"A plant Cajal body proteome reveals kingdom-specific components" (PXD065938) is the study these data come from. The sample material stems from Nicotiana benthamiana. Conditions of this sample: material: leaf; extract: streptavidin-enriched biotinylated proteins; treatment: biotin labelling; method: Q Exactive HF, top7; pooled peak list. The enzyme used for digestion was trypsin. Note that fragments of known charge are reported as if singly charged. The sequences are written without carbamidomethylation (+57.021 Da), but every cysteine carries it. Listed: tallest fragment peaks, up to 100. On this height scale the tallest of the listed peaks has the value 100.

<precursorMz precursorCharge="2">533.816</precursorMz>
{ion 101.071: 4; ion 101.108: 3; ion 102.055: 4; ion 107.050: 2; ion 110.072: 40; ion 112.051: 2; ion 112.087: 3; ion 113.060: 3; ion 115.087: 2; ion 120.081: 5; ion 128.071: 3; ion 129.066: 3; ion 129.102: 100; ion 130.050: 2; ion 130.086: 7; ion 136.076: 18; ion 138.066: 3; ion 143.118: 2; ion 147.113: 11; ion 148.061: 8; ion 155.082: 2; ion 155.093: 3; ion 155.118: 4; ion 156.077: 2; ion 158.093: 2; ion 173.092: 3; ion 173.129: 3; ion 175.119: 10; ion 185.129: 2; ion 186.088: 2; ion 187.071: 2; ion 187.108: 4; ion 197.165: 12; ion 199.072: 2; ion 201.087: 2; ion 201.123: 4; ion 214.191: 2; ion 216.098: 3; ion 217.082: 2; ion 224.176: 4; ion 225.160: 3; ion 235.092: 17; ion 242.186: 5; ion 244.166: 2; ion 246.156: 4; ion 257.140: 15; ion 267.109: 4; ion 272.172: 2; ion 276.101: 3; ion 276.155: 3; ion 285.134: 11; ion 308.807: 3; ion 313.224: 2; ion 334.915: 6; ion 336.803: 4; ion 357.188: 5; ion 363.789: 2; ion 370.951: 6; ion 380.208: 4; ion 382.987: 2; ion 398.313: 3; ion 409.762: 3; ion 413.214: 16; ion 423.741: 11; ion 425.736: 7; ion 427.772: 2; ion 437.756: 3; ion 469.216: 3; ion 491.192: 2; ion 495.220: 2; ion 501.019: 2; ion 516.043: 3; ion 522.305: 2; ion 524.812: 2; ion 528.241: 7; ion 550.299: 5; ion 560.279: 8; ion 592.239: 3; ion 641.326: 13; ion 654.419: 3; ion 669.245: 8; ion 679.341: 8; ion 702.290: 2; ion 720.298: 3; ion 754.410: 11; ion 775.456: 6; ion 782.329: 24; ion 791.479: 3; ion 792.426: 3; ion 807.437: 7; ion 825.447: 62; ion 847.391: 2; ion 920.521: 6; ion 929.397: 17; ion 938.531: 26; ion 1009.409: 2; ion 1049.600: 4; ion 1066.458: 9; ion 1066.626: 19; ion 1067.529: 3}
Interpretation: KIAIIDHEK
Confidence in the match: 0.50
Not ruled out: KIAILDHEK (prob. 0.50)
Measured neutral mass: 1065.617 Da
What each peak is under the best match: 101.108: a1; 102.055: immonium E; 110.072: immonium H; 129.102: y1-H2O; 130.086: y1-NH3; 147.113: y1; 214.191: a2; 224.176: b2-H2O; 225.160: b2-NH3; 242.186: b2; 276.155: y2; 313.224: b3; 413.214: y3; 495.220: internal-IDHE; 524.812: p-H2O^2; 528.241: y4; 641.326: y5; 654.419: b6; 754.410: y6; 791.479: b7; 807.437: y7-H2O; 825.447: y7; 920.521: b8; 938.531: y8; 1066.626: p